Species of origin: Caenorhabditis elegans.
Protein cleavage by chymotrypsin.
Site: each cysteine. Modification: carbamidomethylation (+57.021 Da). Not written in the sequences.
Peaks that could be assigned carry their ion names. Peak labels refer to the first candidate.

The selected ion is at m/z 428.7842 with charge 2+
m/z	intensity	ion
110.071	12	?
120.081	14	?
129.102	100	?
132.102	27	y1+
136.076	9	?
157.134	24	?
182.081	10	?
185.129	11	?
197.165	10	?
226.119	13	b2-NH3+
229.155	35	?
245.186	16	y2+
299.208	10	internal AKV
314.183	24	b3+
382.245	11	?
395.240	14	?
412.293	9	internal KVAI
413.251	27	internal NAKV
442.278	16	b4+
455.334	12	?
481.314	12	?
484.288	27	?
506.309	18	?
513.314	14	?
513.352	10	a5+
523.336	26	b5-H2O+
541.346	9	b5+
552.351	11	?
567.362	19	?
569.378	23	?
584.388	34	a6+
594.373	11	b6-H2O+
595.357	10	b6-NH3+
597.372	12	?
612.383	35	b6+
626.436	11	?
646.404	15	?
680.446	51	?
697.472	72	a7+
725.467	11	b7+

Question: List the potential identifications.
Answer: KNAKVAIL
Confidence: 99%